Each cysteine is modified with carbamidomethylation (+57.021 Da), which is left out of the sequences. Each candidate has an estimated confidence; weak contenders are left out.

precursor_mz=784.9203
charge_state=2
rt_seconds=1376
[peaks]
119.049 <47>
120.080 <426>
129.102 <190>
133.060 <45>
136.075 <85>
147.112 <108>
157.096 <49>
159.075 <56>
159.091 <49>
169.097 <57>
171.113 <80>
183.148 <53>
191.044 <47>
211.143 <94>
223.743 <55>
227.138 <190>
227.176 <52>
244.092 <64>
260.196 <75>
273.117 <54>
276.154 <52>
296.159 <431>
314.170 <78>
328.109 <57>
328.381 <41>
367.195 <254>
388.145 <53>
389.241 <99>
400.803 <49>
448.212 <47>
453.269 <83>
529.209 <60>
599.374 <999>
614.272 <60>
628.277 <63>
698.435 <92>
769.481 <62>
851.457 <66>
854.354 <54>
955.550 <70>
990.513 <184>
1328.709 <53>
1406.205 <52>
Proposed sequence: (+27.99)-VVSANDWAVPLIEK
Estimated confidence: good, 90%
Modified residues: formylation on the N-terminus
Formula: C72H113N17O22
Monoisotopic mass: 1567.8246 Da
Precursor mass error: +0.9 ppm
Share of listed intensity explained: 67%
Backbone bonds with an ion: 9 of 13
Observed mass: 1567.826 Da
Order not shown by the fragments: V1-V2, A4-D6, P10-L11
Annotation: 129.102 y(1)-H2O | 147.112 y(1) | 159.075 int(SA) | 159.091 immonium W | 171.113 int(AV) | 183.148 int(PL-CO) | 211.143 int(PL) | 227.138 b(2) | 227.176 int(LI) | 273.117 int(SAN) | 276.154 y(2) | 296.159 b(3)-H2O | 314.170 b(3) | 367.195 b(4)-H2O | 388.145 int(SAND) | 389.241 y(3) | 453.269 int(PLIE) | 599.374 y(5) | 614.272 b(6) | 698.435 y(6) | 769.481 y(7) | 854.354 b(8)-NH3 | 955.550 y(8)

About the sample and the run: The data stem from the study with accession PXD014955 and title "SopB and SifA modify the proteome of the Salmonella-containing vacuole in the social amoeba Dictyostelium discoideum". Organisms in this study: Dictyostelium discoideum and Salmonella enterica subsp. enterica serovar Typhimurium str. 14028S. Experimental condition: fraction: gel slice 7. Proteins were subjected to digestion with trypsin. Instrument = Q Exactive; fragmentation = HCD.